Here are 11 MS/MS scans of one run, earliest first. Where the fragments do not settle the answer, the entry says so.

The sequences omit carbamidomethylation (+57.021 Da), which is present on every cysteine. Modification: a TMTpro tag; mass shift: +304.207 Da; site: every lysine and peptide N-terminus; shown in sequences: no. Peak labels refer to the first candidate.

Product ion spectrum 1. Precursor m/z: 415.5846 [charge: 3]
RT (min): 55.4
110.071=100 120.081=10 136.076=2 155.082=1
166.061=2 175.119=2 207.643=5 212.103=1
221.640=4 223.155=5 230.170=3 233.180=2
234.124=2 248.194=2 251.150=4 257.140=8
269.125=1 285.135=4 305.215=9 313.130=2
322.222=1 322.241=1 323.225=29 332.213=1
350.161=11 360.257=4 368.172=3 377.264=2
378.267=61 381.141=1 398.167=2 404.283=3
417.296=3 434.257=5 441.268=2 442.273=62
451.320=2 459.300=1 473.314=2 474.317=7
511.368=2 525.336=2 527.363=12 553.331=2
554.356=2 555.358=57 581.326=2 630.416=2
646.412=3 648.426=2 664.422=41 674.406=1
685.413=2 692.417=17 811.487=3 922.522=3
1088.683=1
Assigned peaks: none
Candidates, best first: no confident match
Precursor neutral mass: 1243.732 Da

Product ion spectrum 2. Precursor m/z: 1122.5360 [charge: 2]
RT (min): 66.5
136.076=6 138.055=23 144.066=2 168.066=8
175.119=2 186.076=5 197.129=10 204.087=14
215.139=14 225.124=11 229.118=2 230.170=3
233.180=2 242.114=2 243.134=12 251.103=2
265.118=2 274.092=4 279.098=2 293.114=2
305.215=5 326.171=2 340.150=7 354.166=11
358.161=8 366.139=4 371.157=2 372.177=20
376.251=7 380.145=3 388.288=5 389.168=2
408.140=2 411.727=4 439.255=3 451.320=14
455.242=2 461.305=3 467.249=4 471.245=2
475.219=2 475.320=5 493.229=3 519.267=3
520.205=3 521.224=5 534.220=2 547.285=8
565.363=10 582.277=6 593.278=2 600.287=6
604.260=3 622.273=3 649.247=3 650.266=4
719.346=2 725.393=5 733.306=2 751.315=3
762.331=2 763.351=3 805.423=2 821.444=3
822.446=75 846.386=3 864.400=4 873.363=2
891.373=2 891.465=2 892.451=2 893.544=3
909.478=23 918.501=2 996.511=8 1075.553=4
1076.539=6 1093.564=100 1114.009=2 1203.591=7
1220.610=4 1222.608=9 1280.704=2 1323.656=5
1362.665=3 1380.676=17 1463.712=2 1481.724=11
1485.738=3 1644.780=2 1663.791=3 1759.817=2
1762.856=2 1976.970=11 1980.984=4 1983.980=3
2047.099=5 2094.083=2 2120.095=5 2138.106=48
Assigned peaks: none
Candidates, best first: unidentified
Precursor neutral mass: 2243.057 Da

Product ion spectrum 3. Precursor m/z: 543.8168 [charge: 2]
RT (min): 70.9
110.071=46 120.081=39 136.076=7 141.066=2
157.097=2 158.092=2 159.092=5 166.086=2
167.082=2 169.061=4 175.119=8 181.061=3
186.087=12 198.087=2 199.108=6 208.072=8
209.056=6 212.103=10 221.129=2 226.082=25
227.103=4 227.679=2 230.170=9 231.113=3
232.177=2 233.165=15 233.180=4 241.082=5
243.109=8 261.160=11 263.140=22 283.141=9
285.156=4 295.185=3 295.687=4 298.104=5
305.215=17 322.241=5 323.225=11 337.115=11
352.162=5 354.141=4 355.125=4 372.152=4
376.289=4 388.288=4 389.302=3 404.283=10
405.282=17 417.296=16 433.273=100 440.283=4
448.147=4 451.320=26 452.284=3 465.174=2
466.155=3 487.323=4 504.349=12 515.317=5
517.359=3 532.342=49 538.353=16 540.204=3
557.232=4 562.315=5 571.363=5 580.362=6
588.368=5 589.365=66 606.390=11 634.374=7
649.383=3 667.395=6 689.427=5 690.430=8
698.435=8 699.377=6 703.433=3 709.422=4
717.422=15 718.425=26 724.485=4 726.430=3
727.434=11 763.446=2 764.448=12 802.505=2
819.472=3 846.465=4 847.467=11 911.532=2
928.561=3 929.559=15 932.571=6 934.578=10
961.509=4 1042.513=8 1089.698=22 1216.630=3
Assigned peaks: none
Candidates, best first: no confident match
Precursor neutral mass: 1085.619 Da

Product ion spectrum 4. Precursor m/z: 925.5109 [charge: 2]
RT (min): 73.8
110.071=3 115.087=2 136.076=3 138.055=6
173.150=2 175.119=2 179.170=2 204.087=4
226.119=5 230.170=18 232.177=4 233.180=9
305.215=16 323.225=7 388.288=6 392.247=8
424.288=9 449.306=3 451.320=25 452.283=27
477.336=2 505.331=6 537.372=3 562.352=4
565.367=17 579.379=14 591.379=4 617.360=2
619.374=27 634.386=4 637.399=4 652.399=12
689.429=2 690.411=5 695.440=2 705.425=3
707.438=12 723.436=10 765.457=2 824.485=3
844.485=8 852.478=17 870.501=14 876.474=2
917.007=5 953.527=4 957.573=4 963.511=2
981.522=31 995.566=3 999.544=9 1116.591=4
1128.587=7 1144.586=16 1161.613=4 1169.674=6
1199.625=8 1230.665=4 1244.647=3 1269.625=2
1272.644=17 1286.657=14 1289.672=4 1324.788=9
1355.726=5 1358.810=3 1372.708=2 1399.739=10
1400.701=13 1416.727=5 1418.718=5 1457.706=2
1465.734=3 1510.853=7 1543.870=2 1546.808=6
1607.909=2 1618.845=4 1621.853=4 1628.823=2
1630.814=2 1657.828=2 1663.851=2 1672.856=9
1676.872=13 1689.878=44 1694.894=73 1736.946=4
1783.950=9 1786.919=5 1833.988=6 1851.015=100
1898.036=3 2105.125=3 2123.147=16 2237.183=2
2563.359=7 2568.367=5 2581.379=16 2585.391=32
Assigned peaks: none
Candidates, best first: no confident match
Precursor neutral mass: 1849.007 Da

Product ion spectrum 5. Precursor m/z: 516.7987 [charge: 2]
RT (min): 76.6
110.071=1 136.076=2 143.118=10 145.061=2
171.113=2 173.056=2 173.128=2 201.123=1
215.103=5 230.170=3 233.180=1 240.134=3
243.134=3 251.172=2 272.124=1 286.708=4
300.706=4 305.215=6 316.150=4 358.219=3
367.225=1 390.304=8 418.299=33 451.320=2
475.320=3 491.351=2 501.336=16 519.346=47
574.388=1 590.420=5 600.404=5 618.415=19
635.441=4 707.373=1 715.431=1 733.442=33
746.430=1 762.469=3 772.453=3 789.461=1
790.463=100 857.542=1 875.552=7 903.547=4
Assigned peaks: none
Candidates, best first: unassigned
Precursor neutral mass: 1031.583 Da

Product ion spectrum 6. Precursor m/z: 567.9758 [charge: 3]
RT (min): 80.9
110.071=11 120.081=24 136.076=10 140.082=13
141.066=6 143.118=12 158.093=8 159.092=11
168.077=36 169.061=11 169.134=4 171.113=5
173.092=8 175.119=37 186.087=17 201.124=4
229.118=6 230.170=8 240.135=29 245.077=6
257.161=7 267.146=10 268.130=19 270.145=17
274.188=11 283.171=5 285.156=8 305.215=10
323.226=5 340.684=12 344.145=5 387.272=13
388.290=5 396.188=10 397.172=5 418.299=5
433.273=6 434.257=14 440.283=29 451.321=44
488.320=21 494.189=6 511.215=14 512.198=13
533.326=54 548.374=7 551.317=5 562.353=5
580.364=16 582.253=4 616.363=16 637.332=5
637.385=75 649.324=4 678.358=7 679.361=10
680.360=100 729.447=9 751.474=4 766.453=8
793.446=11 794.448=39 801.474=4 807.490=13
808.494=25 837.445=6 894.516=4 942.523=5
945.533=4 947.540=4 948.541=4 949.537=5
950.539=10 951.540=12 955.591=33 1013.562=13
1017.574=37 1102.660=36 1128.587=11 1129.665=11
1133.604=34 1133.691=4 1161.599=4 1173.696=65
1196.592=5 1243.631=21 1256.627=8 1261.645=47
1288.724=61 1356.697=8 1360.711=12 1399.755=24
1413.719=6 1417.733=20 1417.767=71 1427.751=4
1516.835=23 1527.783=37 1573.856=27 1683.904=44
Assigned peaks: none
Candidates, best first: unassigned
Precursor neutral mass: 1700.906 Da
Seems to contain ions of: EVM[Oxidation]IVGIGEK, 3+, precursor 567.00. Ions: 451.32 y1 | 533.33 b2 | 580.36 y2 | 637.39 y3 | 680.36 b3 | 793.45 b4 | 807.49 y5 | 949.54 b6

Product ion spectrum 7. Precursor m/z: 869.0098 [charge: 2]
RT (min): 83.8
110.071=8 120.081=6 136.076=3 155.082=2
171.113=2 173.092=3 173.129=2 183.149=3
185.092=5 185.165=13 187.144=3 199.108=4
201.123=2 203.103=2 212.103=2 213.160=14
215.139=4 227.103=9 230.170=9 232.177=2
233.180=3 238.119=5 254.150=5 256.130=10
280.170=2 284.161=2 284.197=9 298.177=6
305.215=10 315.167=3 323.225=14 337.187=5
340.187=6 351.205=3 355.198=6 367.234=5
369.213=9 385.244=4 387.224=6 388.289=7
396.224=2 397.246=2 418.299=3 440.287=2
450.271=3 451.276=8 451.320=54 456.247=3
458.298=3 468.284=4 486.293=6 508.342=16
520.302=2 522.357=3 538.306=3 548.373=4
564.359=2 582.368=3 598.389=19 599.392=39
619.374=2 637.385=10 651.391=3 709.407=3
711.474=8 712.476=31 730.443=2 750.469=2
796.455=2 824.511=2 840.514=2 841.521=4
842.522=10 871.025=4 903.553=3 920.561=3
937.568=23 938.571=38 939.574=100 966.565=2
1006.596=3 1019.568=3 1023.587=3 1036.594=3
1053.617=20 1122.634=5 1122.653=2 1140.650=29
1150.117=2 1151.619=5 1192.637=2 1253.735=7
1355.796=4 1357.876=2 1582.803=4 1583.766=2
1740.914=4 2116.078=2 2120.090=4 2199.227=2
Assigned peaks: none
Candidates, best first: unidentified
Precursor neutral mass: 1736.005 Da

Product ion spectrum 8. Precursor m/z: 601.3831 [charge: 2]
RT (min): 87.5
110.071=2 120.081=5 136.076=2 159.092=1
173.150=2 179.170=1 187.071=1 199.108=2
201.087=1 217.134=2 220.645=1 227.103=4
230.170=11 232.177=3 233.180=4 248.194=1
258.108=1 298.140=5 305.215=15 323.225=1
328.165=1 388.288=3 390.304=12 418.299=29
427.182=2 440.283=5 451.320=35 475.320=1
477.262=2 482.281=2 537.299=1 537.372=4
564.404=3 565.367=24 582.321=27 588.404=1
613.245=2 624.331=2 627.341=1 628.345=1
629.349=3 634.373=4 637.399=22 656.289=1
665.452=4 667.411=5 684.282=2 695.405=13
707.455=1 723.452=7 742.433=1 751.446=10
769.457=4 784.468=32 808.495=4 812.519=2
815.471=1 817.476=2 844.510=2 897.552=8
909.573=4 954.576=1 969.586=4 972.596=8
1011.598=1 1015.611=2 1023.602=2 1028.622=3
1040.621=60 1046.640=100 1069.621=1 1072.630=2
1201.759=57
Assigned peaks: none
Candidates, best first: none found
Precursor neutral mass: 1200.752 Da

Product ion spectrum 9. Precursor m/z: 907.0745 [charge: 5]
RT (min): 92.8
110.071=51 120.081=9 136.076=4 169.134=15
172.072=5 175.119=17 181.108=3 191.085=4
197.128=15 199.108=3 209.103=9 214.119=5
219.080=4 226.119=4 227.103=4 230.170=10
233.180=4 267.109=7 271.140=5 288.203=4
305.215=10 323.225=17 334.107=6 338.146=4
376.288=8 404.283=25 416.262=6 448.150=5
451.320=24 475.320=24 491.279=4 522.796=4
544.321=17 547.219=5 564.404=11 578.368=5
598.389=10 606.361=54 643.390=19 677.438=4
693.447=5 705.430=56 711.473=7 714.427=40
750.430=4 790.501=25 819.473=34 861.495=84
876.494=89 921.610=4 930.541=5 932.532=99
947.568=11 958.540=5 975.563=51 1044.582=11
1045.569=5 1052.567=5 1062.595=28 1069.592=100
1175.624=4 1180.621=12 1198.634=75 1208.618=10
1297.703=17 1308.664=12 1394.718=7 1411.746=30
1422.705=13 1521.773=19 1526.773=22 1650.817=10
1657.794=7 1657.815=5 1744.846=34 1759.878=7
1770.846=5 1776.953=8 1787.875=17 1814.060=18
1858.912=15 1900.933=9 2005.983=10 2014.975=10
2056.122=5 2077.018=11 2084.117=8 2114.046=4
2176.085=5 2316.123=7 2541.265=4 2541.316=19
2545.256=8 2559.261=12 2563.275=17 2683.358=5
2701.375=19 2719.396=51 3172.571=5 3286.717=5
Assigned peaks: none
Candidates, best first: not identified
Precursor neutral mass: 4530.336 Da

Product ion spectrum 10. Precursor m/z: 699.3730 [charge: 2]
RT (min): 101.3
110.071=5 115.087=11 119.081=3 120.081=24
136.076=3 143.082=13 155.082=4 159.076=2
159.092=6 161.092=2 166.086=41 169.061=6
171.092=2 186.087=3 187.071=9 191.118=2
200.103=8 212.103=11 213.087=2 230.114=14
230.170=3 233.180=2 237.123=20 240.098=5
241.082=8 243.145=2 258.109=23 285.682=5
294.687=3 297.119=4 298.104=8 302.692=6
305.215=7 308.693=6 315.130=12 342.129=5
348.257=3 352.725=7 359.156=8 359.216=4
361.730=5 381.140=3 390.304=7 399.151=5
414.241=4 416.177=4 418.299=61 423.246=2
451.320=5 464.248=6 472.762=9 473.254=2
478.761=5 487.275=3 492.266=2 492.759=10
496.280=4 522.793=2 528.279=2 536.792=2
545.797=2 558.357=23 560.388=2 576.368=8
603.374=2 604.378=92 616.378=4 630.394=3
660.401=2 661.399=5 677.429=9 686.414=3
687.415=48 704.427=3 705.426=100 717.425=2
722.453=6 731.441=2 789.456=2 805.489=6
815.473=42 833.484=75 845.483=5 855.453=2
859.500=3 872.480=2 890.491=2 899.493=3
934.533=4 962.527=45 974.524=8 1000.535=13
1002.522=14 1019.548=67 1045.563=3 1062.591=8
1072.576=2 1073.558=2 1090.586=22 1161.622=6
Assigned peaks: none
Candidates, best first: no reliable match
Precursor neutral mass: 1396.731 Da

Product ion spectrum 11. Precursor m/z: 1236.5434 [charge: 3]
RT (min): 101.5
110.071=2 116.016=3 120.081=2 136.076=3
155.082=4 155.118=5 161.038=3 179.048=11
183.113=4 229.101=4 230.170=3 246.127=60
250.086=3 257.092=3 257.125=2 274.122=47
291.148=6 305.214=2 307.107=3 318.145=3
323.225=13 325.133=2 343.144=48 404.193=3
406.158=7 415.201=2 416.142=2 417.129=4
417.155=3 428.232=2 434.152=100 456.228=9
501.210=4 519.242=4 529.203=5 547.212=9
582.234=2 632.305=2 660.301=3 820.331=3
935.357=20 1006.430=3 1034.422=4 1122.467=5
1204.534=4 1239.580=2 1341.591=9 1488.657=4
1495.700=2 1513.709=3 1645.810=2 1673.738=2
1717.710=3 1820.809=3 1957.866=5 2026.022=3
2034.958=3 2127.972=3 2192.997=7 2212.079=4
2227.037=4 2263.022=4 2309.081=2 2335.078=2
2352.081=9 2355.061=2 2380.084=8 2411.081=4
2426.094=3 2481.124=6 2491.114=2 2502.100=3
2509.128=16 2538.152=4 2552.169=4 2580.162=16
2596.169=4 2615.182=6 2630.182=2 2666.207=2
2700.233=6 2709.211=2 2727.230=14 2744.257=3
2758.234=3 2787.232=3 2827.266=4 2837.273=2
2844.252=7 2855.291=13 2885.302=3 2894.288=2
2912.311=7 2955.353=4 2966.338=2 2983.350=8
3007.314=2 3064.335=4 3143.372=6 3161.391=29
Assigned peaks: none
Candidates, best first: no peptide assigned
Precursor neutral mass: 3706.608 Da

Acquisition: Organism of origin: Rattus norvegicus. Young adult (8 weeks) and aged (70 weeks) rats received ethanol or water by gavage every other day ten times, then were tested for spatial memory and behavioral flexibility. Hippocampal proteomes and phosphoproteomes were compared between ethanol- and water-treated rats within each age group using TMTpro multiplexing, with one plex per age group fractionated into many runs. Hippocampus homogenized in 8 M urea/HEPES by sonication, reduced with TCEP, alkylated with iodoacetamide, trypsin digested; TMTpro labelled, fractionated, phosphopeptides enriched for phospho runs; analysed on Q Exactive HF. Sample conditions: material: hippocampus; time: young adult (8 weeks old at start); tmt mix: ethanol gavage and water gavage rats; fraction: 5. Enzymatic digestion was performed using trypsin. MS/MS acquired on Q Exactive HF.